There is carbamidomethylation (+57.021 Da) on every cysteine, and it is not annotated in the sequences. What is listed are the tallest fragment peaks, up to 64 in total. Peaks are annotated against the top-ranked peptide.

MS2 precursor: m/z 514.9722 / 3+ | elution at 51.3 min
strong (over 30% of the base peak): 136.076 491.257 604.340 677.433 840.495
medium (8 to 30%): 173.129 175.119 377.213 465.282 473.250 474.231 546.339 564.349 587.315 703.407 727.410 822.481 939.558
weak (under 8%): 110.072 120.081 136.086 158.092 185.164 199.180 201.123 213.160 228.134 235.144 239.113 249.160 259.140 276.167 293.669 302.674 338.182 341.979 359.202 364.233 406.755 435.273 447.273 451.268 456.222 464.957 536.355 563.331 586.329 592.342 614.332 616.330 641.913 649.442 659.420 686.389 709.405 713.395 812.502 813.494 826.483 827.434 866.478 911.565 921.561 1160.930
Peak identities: 110.072: imm(H) | 136.076: imm(Y) | 158.092: y1-NH3 | 173.129: int. TV-CO | 175.119: y1 | 185.164: int. VL-CO | 199.180: a2 | 201.123: int. TV | 213.160: int. VL | 228.134: int. LN | 239.113: int. HT | 259.140: y2-NH3 | 276.167: y2 | 293.669: y5-H2O++ | 302.674: y5++ | 338.182: int. HTV | 359.202: y3-H2O | 364.233: b3 | 377.213: y3 | 447.273: b4-H2O | 451.268: int. IHTV | 465.282: b4 | 473.250: y4-H2O | 474.231: y4-NH3 | 491.257: y4 | 536.355: a5 | 546.339: b5-H2O | 564.349: b5 | 586.329: y5-H2O | 587.315: y5-NH3 | 604.340: y5 | 649.442: a6 | 659.420: b6-H2O | 677.433: b6 | 703.407: y6 | 812.502: a7 | 822.481: b7-H2O | 840.495: b7 | 866.478: y7 | 911.565: a8 | 921.561: b8-H2O | 939.558: b8
Candidate peptides: {"IIHTVLYVLNTTR": 0.99}
Modifications: none
Calculated mass: 1541.8930 Da
Precursor error: +1.2 ppm
Explained intensity: 88%
Taxon: Homo sapiens
Precursor neutral mass: 1541.895 Da
Stretches of unproven order: I1-H3

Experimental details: This one is from Homo sapiens. The technique used to fragment the peptides was HCD.